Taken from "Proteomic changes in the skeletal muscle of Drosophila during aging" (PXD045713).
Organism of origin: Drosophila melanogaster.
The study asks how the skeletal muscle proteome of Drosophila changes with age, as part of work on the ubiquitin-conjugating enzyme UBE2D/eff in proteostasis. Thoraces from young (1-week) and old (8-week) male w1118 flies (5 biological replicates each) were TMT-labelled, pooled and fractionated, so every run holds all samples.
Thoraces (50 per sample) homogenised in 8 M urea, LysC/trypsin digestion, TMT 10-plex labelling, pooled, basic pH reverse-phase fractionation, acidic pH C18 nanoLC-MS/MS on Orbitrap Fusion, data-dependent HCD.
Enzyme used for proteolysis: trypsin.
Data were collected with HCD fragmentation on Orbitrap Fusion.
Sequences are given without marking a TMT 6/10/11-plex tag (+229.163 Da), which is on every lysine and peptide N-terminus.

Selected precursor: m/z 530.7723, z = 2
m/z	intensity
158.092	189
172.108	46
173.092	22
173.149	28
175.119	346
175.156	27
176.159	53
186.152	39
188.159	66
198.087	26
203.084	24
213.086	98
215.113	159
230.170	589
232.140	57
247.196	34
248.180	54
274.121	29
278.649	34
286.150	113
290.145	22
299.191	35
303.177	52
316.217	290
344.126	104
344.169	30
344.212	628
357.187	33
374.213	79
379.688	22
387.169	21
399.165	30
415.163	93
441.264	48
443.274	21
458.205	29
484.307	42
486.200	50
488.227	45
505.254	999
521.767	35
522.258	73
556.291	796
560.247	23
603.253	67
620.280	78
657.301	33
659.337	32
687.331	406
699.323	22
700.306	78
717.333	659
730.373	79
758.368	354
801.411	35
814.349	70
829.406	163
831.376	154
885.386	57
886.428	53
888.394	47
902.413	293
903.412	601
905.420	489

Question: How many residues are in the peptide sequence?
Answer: It contains 8 residues.

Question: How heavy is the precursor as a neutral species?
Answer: That works out to 1059.530 Da: (m/z − 1.00728) × 2.

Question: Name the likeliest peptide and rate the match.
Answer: NPDMAAGR - 0.99

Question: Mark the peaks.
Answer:
| m/z | ion |
|---|---|
| 175.119 | y1 |
| 232.140 | y2 |
| 303.177 | y3 |
| 374.213 | y4 |
| 505.254 | y5 |
| 620.280 | y6 |
| 717.333 | y7 |
| 344.212 | b1 |
| 441.264 | b2 |
| 556.291 | b3 |
| 687.331 | b4 |
| 758.368 | b5 |
| 829.406 | b6 |
| 886.428 | b7 |
| 158.092 | y1-NH3 |
| 215.113 | y2-NH3 |
| 286.150 | y3-NH3 |
| 357.187 | y4-NH3 |
| 488.227 | y5-NH3 |
| 603.253 | y6-NH3 |
| 699.323 | y7-H2O |
| 700.306 | y7-NH3 |
| 316.217 | a1 |
| 659.337 | a4 |
| 730.373 | a5 |
| 801.411 | a6 |
| 521.767 | p-H2O++ |
| 522.258 | p-NH3++ |
| 203.084 | internal-MA |
| 213.086 | internal-PD |
| 274.121 | internal-MAA |
| 344.126 | internal-PDM |
| 415.163 | internal-PDMA |
| 486.200 | internal-PDMAA |
| 230.170 | whole tag |

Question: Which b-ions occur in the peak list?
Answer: b1, b2, b3, b4, b5, b6 and b7.

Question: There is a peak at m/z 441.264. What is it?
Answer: Peak at m/z 441.264, assigned b2: the first 2 residues (NP), charge 1+.